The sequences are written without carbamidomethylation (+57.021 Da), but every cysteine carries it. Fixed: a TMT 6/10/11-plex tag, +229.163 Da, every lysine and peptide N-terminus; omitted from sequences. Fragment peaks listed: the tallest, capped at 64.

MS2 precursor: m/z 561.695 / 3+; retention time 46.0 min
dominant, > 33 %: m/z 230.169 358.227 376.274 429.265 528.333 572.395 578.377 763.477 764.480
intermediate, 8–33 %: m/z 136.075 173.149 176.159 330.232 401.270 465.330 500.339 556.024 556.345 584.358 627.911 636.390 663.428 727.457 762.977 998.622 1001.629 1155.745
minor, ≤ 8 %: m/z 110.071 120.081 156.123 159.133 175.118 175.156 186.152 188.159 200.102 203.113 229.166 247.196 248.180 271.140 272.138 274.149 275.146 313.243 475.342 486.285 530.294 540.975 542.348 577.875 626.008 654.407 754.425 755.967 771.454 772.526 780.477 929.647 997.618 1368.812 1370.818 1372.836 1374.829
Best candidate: QAVPEKPVK - secure, 99%
Modified residues: only the fixed ones
Molecular formula: C69[13C]12H138N15[15N]3O19
Calculated mass: 1682.0699 Da
Matched intensity: 63%
Source protein: Activated RNA polymerase II transcriptional coactivator p15 (Sub1, P11031)
Position in protein: 30-38
Precursor neutral mass: 1682.063 Da
Ions assigned:
* 230.17 = intact tag
* 330.23 = a1
* 358.23 = b1
* 376.27 = y1
* 401.27 = a2
* 429.27 = b2
* 465.33 = y4(2+)
* 475.34 = y2
* 500.34 = a3
* 528.33 = b3
* 556.02 = precursor-NH3(3+)
* 556.35 = b6(2+)
* 572.40 = y3
* 578.38 = y6(2+)
* 584.36 = internal PEK
* 627.91 = y7(2+)
* 654.41 = b8(2+)
* 663.43 = y8(2+)
* 754.43 = b5
* 780.48 = internal PEKPV
* 929.65 = y4
* 1155.75 = y6

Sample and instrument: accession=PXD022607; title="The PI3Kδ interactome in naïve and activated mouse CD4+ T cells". Species: Mus musculus. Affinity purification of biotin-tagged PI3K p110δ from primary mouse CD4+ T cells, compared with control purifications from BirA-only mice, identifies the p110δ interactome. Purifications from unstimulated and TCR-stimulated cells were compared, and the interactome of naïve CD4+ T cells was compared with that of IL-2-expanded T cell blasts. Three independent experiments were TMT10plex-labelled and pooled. Enzyme used for proteolysis: trypsin. Instrument: Q Exactive Plus; fragmentation: HCD.